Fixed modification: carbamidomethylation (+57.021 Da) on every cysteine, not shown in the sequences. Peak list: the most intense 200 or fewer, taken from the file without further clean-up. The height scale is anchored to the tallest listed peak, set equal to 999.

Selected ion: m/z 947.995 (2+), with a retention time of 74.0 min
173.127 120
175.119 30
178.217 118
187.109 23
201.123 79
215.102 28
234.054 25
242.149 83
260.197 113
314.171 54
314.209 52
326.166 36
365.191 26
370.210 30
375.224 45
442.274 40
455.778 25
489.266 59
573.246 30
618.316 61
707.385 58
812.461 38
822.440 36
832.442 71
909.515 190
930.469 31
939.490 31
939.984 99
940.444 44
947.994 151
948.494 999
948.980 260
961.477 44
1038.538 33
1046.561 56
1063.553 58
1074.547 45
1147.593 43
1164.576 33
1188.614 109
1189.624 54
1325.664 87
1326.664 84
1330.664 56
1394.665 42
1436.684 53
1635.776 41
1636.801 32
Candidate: SIIQQHNLETLENDIK 99%
Modified residues: none
Intensity explained: 40%
Bonds covered: 11 of 15
From protein: Phosphatidylinositol 4-phosphate 3-kinase C2 domain-containing subunit alpha (PIK3C2A, O00443)
Protein's organism: Homo sapiens
Neutral mass: 1893.975 Da
Fragment ions:
- 947.99: parent^2
- 173.13: a2
- 260.20: y2
- 1188.61: y10
- 1325.66: y11
- 1326.66: y11 isotope
- 242.15: int IQ
- 201.12: b2
- 832.44: y7
- 618.32: y5
- 489.27: y4
- 707.39: b6
- 1063.55: b9
- 1189.62: y10 isotope
- 1436.68: y12-NH3
- 314.21: b3
- 375.22: y3
- 961.48: y8
- 1147.59: b10-NH3
- 1635.78: b14
- 442.27: b4
- 939.49: parent-NH3^2
- 370.21: int IQQ
- 365.19: int HNL

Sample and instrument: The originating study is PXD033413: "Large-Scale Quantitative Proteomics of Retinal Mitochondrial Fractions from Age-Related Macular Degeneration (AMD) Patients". Species: Homo sapiens. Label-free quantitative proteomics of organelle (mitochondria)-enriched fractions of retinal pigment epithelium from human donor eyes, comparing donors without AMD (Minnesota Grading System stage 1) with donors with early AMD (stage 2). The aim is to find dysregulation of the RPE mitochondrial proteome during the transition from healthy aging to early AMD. Sample conditions: material: retinal pigment epithelium, organelle-enriched fraction; clinical group: no AMD (Minnesota Grading System stage 1). Proteins were subjected to digestion with trypsin. MS instrument: Orbitrap Fusion Lumos.